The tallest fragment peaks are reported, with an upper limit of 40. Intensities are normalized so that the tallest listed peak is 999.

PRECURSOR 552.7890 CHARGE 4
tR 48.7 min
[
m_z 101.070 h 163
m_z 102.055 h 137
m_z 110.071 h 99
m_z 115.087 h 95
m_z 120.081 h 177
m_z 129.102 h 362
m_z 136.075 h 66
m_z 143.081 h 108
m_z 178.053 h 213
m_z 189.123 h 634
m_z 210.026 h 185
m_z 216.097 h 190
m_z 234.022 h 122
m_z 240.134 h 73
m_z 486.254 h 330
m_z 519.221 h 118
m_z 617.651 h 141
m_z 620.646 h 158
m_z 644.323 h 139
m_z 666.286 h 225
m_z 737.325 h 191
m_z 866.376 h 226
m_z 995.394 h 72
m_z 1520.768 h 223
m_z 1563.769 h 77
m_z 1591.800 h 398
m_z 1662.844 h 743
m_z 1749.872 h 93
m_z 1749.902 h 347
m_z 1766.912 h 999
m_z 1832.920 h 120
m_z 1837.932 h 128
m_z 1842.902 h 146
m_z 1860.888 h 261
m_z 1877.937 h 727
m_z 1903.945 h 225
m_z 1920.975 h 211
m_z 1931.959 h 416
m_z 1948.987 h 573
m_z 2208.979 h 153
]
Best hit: KETC[+57.0215]FAEEGKKLVAASQAALG - near certain
Modified residues: carbamidomethylation on C4 | Calculated mass: 2207.1256 Da | Mass error: +0.6 ppm | Share of listed intensity explained: 61% | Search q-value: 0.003 | Species: Homo sapiens | Neutral mass: 2207.127 Da | Residues whose order the peaks leave open: K1-C4, G9-V13, L20-G21
What each peak is: 101.070: immonium Q; 102.055: immonium E; 115.087: AA-CO internal; 120.081: immonium F; 143.081: AA internal; 189.123: y2; 216.097: SQ internal; 240.134: b2-H2O; 519.221: b4; 666.286: b5; 737.325: b6; 866.376: b7; 995.394: b8; 1520.768: b13; 1591.800: b14; 1662.844: b15; 1749.872: b16; 1832.920: y18-NH3; 1860.888: b17-NH3; 1877.937: b17; 1920.975: a18; 1931.959: b18-NH3; 1948.987: b18

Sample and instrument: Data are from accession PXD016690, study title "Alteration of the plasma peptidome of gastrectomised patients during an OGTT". Sample origin: Homo sapiens. The sample: material: blood plasma; extract: acetonitrile precipitation and HLB solid-phase extraction (peptides). These peptides were analyzed without prior protease digestion. Measured on Q Exactive.